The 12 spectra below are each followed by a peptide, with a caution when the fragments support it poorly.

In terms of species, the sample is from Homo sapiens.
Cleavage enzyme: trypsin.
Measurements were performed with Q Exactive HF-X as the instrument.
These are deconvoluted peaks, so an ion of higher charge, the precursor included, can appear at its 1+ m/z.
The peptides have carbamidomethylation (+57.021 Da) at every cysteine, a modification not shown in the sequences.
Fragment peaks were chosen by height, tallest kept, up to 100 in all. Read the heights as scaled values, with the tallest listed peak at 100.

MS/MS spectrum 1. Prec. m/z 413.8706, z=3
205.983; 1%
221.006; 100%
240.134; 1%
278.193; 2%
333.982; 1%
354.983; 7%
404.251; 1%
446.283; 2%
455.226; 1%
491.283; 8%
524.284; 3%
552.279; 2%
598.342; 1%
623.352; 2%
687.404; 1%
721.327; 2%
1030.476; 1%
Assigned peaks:
404.25  y4
491.28  y5 +S
687.40  y7 +PV
455.23  b5-H3PO4
552.28  b6-H3PO4
ID: GGEKT(+79.97)PVSGSLK (90%)
Precursor mass error: -0.7 ppm; Protein match: THO complex subunit 2 (THOC2, Q8NI27)

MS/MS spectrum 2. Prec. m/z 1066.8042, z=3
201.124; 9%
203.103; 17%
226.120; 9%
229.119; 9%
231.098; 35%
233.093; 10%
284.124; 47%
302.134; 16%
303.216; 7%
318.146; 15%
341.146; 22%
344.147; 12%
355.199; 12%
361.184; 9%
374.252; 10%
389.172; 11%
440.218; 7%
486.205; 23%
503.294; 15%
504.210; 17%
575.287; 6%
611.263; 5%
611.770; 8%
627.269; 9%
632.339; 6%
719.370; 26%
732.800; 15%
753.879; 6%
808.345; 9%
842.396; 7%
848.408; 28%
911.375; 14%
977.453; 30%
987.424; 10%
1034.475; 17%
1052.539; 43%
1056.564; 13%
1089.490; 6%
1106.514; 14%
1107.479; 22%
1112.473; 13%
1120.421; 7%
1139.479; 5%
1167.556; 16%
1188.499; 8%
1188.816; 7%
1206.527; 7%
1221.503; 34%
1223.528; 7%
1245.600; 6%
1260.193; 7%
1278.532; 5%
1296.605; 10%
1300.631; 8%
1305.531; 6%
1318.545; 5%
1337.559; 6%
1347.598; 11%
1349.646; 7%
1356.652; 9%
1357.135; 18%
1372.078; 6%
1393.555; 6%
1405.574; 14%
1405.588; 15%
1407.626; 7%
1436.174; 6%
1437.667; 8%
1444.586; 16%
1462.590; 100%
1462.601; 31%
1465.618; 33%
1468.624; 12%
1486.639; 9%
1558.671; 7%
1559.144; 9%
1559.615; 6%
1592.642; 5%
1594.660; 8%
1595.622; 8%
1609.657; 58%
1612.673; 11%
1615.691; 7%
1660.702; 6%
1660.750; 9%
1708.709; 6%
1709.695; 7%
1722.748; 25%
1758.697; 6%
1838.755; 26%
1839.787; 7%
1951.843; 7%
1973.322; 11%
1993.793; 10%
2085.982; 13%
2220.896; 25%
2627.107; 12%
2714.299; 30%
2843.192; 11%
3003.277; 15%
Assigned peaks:
842.40  y7
1052.54  y9 +PL
1167.56  y10 +D
1296.61  y11 +E
753.88  y13 2+ +PI
2085.98  y19
231.10  b2 +TE
302.13  b3 +A
389.17  b4 +S
575.29  y10-H2O 2+
1034.48  y19-H2O 2+
1356.65  y25-H3PO4 2+
284.12  b3-H2O
1112.47  b11-H3PO4
1594.66  b16-H3PO4
203.10  a2
ID: TEASPESMLS(+79.97)PSHGSNPIEDPLEAETQHK (45%); else TEASPESMLSPSHGS(+79.97)NPIEDPLEAETQHK (15%); else TEASPESMLSPS(+79.97)HGSNPIEDPLEAETQHK (10%); else TEASPES(+79.97)MLSPSHGSNPIEDPLEAETQHK (10%)
The peaks do not settle the modification site.
Protein match: Bromodomain-containing protein 8 (BRD8, Q9H0E9)

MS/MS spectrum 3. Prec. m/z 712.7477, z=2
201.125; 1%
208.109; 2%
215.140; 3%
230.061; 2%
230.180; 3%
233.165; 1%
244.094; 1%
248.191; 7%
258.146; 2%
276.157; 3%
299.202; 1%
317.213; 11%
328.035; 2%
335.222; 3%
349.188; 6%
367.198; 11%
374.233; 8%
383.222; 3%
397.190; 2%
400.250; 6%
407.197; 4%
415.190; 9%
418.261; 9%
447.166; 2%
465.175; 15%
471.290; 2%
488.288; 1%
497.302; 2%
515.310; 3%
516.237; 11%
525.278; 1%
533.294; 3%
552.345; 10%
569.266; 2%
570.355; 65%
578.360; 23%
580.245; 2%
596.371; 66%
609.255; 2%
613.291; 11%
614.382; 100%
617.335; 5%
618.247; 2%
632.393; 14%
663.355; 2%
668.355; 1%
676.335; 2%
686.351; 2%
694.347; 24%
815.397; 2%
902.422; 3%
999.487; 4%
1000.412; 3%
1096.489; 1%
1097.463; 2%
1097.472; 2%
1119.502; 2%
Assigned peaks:
276.16  y2 +EK
407.20  y3 +M
617.34  y5 +PL
1000.41  y8 +SES(+79.97)
1097.46  y9 +P
328.04  b2 +CS(+79.97)
258.15  y2-H2O
686.35  y6-H3PO4
815.40  y7-H3PO4
999.49  y9-H3PO4
230.06  b2-H3PO4
ID: CS(+79.97)PSES(+79.97)PLMEK (85%); else CS(+79.97)PS(+79.97)ESPLMEK (5%)
The peaks do not settle the modification site.
Precursor mass error: +0.5 ppm; Protein match: Sodium-dependent phosphate transporter 1 (SLC20A1, Q8WUM9)

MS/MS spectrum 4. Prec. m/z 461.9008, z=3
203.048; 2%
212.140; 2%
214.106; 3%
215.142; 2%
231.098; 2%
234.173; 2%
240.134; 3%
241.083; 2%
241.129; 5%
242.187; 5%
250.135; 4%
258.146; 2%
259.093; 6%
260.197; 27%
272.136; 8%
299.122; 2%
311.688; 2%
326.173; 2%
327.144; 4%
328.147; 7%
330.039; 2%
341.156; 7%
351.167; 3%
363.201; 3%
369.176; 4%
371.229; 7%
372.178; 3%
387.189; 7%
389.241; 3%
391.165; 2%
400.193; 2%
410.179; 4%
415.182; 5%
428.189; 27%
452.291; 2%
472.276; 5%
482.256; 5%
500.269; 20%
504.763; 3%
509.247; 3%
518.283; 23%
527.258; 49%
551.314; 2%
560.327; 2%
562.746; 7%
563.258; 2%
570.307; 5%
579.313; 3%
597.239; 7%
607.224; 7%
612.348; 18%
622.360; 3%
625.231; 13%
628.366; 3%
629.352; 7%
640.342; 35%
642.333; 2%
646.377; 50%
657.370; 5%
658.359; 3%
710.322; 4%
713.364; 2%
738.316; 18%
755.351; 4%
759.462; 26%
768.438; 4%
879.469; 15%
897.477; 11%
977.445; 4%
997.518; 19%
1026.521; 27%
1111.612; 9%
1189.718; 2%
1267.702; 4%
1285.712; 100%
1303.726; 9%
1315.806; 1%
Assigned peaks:
260.20  y2 +IK
389.24  y3 +E
518.28  y4 +E
646.38  y5 +K
759.46  y6 +I
272.14  b2 +RD
625.23  b5 +S(+79.97)SV
738.32  b6 +I
242.19  y2-H2O
371.23  y3-H2O
500.27  y4-H2O
628.37  y5-H2O
629.35  y5-NH3
341.16  b3-H3PO4
428.19  b4-H3PO4
527.26  b5-H3PO4
607.22  b5-H2O
640.34  b6-H3PO4
768.44  b7-H3PO4
897.48  b8-H3PO4
977.45  b8-H2O
1026.52  b9-H3PO4
570.31  b10-H3PO4 2+
597.24  a5
710.32  a6
231.10  internal EE-CO
240.13  internal KE-H2O
241.08  internal EE-H2O
258.15  internal KE
259.09  internal EE
369.18  internal KEE-H2O
372.18  internal EEI
387.19  internal KEE
ID: RDS(+79.97)SVIKEEIK (85%); else RDSS(+79.97)VIKEEIK (15%)
The peaks do not settle the modification site.
Precursor mass error: -0.1 ppm; Protein match: Homeobox-containing protein 1 (HMBOX1, Q6NT76)

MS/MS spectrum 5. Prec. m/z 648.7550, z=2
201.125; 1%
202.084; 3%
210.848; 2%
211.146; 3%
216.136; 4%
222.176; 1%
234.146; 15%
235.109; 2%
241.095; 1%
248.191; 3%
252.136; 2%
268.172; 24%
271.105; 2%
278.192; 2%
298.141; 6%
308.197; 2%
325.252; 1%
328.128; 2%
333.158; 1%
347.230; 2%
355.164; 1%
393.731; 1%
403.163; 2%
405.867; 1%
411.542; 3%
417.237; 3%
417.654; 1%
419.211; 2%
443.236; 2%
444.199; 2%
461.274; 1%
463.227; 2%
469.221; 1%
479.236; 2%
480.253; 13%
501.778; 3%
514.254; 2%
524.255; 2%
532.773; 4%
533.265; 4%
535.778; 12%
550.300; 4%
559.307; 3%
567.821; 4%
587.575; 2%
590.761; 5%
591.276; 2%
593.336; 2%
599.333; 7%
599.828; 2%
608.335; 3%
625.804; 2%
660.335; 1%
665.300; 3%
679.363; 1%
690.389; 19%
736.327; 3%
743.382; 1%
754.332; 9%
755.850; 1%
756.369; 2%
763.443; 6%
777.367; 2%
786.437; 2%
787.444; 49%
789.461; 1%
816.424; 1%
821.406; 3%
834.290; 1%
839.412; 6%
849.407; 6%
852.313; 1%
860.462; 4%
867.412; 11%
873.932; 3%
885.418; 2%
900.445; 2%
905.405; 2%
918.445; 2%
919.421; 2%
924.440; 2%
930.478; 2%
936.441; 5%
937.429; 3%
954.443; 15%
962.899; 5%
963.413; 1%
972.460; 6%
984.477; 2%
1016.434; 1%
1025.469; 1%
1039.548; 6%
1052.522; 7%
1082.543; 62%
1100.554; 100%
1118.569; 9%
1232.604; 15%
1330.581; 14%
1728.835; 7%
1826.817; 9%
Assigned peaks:
234.15  y2 +SK
347.23  y3 +L
461.27  y4 +N
608.34  y5 +F
216.14  y2-H2O
417.24  y7-H3PO4 2+
852.31  b7-H3PO4
ID: (-17.03)-QSS(+79.97)S(+79.97)RFNLSK (50%); else (-17.03)-QS(+79.97)SS(+79.97)RFNLSK (30%); else (-17.03)-QS(+79.97)S(+79.97)SRFNLSK (5%)
The peaks do not settle the modification site.
Protein match: Serine/threonine-protein phosphatase 2A 56 kDa regulatory subunit delta isoform (PPP2R5D, Q14738)

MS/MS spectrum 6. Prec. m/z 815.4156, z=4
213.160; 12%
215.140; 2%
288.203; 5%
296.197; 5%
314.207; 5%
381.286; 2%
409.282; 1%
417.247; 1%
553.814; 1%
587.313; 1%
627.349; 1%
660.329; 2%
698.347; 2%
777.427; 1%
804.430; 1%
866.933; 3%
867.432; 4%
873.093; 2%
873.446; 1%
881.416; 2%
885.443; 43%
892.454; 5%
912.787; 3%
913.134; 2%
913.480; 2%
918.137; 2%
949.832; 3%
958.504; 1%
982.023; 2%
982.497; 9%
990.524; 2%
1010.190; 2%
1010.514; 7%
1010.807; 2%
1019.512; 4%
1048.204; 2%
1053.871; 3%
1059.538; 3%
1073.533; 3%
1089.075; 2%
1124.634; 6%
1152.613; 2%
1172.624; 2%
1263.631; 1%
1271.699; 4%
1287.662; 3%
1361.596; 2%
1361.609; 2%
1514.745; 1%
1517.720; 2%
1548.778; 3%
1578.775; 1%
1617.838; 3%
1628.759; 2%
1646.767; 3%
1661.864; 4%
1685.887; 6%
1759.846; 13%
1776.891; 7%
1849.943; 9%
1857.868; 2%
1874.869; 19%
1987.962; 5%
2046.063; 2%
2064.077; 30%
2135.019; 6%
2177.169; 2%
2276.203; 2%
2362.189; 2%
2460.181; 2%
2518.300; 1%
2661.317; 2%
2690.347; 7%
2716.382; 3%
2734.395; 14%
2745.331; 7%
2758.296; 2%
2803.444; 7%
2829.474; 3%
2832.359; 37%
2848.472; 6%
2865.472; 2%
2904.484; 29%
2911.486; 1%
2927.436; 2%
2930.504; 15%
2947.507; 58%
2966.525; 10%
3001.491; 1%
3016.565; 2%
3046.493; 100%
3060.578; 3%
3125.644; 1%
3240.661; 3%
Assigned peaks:
288.20  y2 +IR
417.25  y3 +E
660.33  y5 +NE
885.44  y7 +PQ
1361.61  y11
1517.72  y12 +R
1646.77  y13 +E
1759.85  y14 +L
1874.87  y15 +D
1987.96  y16 +L
2135.02  y17 +F
2460.18  y20 +PLD
2745.33  y22 +ER
2832.36  y23 +S
982.50  y24 3+ +L
3046.49  y25 +T
1053.87  y26 3+ +L
213.16  b2 +VL
314.21  b3 +T
1124.63  b10
1271.70  b11 +F
867.43  y7-H2O
1263.63  y11-H3PO4
1548.78  y13-H3PO4
1628.76  y13-H2O
1661.86  y14-H3PO4
1776.89  y15-H3PO4
2362.19  y20-H3PO4
2518.30  y21-H3PO4
2734.40  y23-H3PO4
2927.44  y24-H2O
1514.75  y25-H2O 2+
296.20  b3-H2O
409.28  b4-H2O
553.81  b10-H2O 2+
627.35  b11-H2O 2+
215.14  internal LT
ID: VLTLSERPLDFLDLERPPTT(+79.97)PQNEEIR (85%); else VLTLSERPLDFLDLERPPT(+79.97)TPQNEEIR (10%)
The peaks do not settle the modification site.
Precursor mass error: -0.0 ppm; Protein match: Mitochondrial fission factor (MFF, Q9GZY8)

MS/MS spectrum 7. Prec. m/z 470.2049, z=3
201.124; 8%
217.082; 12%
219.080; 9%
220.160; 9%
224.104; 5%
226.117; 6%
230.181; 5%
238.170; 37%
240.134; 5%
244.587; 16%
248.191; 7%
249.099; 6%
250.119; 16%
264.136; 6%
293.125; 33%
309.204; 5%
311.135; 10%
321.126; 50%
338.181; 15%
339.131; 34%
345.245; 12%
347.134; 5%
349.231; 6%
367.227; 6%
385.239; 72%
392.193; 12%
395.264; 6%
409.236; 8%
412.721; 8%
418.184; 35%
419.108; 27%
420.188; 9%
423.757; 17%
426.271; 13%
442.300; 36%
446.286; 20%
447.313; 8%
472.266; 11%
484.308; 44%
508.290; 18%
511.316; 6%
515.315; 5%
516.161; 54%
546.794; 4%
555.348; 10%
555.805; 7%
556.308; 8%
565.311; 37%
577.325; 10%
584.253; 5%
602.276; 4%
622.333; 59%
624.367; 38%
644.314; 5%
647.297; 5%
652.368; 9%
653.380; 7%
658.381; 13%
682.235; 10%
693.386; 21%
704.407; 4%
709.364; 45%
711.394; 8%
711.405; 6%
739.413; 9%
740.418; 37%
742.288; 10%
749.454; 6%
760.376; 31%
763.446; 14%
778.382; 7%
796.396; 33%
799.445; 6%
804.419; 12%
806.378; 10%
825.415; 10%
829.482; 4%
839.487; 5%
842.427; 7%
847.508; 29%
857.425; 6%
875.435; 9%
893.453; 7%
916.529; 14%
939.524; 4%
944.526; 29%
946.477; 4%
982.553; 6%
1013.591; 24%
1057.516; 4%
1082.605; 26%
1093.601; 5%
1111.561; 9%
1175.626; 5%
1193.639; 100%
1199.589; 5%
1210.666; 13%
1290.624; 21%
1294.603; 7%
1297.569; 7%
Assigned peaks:
338.18  y2 +YR
508.29  y4 +GL
565.31  y5 +G
622.33  y6 +G
709.36  y7 +S
796.40  y8 +S
893.45  y9 +P
419.11  b4
516.16  b5 +P
778.38  y8-H2O
875.44  y9-H2O
418.18  b5-H3PO4
602.28  b7-H3PO4
682.24  b7-H2O
ID: HGS(+79.97)GPPSSGGGLYR (99%)
Precursor mass error: -0.3 ppm; Protein match: Chromobox protein homolog 8 (CBX8, Q9HC52)

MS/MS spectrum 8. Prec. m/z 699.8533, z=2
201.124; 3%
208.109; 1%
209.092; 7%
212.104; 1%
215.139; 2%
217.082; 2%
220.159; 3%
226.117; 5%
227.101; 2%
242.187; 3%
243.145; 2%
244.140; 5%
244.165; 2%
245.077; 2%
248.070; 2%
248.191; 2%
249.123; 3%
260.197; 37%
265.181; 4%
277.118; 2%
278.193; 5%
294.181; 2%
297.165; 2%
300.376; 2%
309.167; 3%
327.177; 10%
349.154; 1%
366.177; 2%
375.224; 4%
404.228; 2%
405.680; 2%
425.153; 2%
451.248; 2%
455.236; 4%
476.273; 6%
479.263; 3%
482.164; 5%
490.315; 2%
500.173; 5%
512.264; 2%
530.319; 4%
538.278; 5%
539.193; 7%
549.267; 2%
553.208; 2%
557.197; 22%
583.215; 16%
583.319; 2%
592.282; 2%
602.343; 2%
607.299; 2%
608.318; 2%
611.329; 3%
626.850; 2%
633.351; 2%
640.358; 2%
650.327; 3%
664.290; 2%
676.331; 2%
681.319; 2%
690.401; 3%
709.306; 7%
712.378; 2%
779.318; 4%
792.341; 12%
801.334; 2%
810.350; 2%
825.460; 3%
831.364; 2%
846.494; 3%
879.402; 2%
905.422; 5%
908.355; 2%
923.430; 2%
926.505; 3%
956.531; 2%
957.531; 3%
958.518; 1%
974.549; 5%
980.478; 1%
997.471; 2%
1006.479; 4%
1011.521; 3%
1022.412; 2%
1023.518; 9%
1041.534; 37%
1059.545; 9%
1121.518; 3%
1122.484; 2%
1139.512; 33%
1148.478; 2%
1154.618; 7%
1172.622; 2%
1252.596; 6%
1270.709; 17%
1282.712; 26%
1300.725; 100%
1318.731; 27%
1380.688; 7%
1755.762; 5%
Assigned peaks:
260.20  y2 +LK
375.22  y3 +D
476.27  y4 +T
690.40  y6 +TL
846.49  y8 +GV
974.55  y9 +Q
244.14  b2 +RS
425.15  b3 +T(+79.97)
553.21  b4 +Q
709.31  b6 +GV
810.35  b7 +T
405.68  b7 2+
923.43  b8 +L
1139.51  b10 +TD
1252.60  b11 +L
242.19  y2-H2O
956.53  y9-H2O
957.53  y9-NH3
479.26  y9-NH3 2+
327.18  b3-H3PO4
455.24  b4-H3PO4
512.26  b5-H3PO4
611.33  b6-H3PO4
712.38  b7-H3PO4
792.34  b7-H2O
825.46  b8-H3PO4
905.42  b8-H2O
926.51  b9-H3PO4
1006.48  b9-H2O
1041.53  b10-H3PO4
1122.48  b10-NH3
1154.62  b11-H3PO4
ID: RST(+79.97)QGVTLTDLK (75%); else RS(+79.97)TQGVTLTDLK (20%)
The peaks do not settle the modification site.
Protein match: Protein phosphatase 1 regulatory subunit 12C (PPP1R12C, Q9BZL4)

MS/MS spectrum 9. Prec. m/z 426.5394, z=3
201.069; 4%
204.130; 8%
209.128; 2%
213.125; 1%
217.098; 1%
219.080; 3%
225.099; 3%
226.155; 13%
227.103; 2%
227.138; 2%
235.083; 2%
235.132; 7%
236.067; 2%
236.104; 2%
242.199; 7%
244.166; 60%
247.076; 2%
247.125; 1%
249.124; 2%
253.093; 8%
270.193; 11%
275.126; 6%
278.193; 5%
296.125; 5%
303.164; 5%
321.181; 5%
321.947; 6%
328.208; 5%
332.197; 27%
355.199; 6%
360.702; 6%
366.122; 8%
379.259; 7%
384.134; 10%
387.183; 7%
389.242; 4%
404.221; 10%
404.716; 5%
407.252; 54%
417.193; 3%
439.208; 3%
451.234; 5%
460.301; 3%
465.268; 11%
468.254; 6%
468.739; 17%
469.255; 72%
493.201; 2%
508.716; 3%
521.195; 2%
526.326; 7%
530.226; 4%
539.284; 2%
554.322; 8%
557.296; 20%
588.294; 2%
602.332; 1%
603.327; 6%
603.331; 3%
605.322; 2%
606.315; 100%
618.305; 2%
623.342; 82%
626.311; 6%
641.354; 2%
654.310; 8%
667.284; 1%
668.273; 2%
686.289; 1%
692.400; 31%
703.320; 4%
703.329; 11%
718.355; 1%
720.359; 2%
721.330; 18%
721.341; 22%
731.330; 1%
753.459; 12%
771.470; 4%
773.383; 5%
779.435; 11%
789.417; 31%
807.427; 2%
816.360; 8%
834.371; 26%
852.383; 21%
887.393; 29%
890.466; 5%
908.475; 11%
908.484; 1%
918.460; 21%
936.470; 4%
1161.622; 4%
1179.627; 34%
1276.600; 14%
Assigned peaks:
244.17  y2 +PK
557.30  y5 +PSE
270.19  b2 +RI
407.25  b3 +H
204.13  b3 2+
554.32  b4 +F
226.16  y2-H2O
227.14  y2-NH3
355.20  y3-H2O
539.28  y5-H2O
626.31  y6-H3PO4
773.38  y7-H3PO4
389.24  b3-H2O
623.34  b5-H3PO4
360.70  b6-H3PO4 2+
807.43  b7-H3PO4
887.39  b7-H2O
404.22  b7-H3PO4 2+
936.47  b8-H3PO4
468.74  b8-H3PO4 2+
242.20  a2
379.26  a3
526.33  a4
ID: RIHFS(+79.97)PSEPK (98%)
Precursor mass error: -0.1 ppm; Protein match: Abnormal spindle-like microcephaly-associated protein (ASPM, Q8IZT6)

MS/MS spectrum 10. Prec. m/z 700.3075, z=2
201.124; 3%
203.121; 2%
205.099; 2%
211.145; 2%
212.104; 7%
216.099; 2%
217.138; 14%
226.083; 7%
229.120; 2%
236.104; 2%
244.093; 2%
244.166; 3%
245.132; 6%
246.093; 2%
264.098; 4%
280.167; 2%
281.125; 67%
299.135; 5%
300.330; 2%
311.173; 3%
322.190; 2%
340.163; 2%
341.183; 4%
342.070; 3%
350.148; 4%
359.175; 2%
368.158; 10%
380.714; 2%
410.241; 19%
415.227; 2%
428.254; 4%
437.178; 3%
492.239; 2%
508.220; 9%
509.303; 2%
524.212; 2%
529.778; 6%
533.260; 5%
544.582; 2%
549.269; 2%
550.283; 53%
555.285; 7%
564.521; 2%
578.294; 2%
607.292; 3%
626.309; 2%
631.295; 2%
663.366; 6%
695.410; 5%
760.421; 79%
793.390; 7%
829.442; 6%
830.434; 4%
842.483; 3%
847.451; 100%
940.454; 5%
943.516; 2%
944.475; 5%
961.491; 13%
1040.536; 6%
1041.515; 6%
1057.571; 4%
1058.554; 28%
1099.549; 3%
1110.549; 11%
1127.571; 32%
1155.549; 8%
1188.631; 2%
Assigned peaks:
322.19  y2 +FR
550.28  y4 +PM
663.37  y5 +L
760.42  y6 +P
380.71  y6 2+
847.45  y7 +S
961.49  y8 +N
1058.55  y9 +P
529.78  y9 2+
342.07  b3 +SSS(+79.97)
533.26  y4-NH3
829.44  y7-H2O
830.43  y7-NH3
415.23  y7-H2O 2+
944.48  y8-NH3
1040.54  y9-H2O
1041.52  y9-NH3
1127.57  y10-H3PO4
244.09  b3-H3PO4
211.15  internal PL
212.10  internal PN
281.13  internal PNS-H2O
299.14  internal PNS
ID: SSS(+79.97)PNSPLPMFR (80%); else SS(+79.97)SPNSPLPMFR (10%)
The peaks do not settle the modification site.
Protein match: C-myc promoter-binding protein (DENND4A, Q7Z401)

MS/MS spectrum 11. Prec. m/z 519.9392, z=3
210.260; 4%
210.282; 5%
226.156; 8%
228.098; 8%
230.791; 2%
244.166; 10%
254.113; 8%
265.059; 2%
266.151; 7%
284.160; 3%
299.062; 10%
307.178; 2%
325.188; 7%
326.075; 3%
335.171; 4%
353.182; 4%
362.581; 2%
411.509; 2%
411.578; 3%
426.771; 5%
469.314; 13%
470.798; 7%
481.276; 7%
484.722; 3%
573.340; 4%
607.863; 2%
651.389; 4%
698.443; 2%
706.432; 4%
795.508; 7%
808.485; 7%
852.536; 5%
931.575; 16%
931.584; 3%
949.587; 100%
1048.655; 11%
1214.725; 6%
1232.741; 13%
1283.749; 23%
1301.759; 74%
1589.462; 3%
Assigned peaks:
244.17  y2 +PK
469.31  y4 +PK
795.51  y7 +PTK
852.54  y8 +G
426.77  y8 2+
949.59  y9 +P
1048.66  y10 +V
1232.74  y12 +PS
326.08  b3 +SAS(+79.97)
226.16  y2-H2O
931.58  y9-H2O
1214.73  y12-H2O
607.86  y12-H2O 2+
1301.76  y13-H3PO4
651.39  y13-H3PO4 2+
228.10  b3-H3PO4
265.06  internal S(+79.97)P
266.15  internal PSV-H2O
284.16  internal PSV
353.18  internal PGPT
481.28  internal PGPTK
ID: SAS(+79.97)PSVPGPTKPKPK (85%); else S(+79.97)ASPSVPGPTKPKPK (10%)
The peaks do not settle the modification site.
Precursor mass error: -0.4 ppm; Protein match: Histone-lysine N-methyltransferase 2A (KMT2A, Q03164)

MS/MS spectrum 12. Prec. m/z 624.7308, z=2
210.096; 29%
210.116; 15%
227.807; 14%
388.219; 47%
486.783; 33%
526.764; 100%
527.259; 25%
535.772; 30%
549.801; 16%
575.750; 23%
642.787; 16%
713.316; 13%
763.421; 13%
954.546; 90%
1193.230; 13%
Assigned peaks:
388.22  y4
575.75  prec-H3PO4 2+
ID: GSET(+79.97)PGAT(+79.97)PGSK (35%); else GS(+79.97)ET(+79.97)PGATPGSK (15%); else GS(+79.97)ETPGAT(+79.97)PGSK (10%)
The peaks do not settle the modification site.